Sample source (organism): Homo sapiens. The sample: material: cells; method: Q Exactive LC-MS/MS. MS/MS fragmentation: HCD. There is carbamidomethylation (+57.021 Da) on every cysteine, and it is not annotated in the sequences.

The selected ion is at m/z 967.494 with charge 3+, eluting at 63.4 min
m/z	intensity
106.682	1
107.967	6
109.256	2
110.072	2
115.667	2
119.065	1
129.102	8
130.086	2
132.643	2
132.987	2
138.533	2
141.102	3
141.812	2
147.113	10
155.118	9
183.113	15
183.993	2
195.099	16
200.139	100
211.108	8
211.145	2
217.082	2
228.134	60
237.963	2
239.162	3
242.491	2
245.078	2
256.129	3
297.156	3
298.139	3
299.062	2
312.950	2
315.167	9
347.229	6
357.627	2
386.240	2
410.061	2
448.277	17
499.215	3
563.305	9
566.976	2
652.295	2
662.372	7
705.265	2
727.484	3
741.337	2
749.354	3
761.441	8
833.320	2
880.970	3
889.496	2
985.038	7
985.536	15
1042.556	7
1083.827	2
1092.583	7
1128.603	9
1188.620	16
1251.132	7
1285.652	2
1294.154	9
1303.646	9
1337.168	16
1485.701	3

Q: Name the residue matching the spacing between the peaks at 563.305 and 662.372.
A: Between the peaks lies a gap of 99.067, matching valine (V), for which the residue mass is 99.068.

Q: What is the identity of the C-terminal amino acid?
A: K (lysine).

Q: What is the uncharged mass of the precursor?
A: Result 2899.460 Da; calc: (m/z − 1.00728) × 3.

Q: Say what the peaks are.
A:
147.113  y1 +K
347.229  y3 +SL
448.277  y4 +T
563.305  y5 +D
662.372  y6 +V
761.441  y7 +V
889.496  y8 +Q
1188.620  y11 +GNQ
1303.646  y12 +N(deam)
985.038  y18 2+
1092.583  y20 2+ +TN
1337.168  y25 2+
228.134  b2 +NL
315.167  b3 +S
129.102  y1-H2O
130.086  y1-NH3
211.108  b2-NH3
297.156  b3-H2O
298.139  b3-NH3
499.215  b5-H2O
200.139  a2
211.145  int PI
217.082  int DT
245.078  int DE
985.536  y18 2+ iso1

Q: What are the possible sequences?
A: {"NLSSDEATNPISRVLN(deam)GNQQVVDTSLK": 0.98}

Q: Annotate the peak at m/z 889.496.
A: The peak at m/z 889.496 is y8: the last 8 residues (QVVDTSLK), charge 1+.

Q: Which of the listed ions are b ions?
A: b2 and b3.

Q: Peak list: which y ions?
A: y1, y3, y4, y5, y6, y7, y8, y11, y12, y18, y20 and y25.

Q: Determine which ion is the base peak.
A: At m/z 200.139 the ion is a2, which denotes the first 2 residues (NL), charge 1+, minus CO.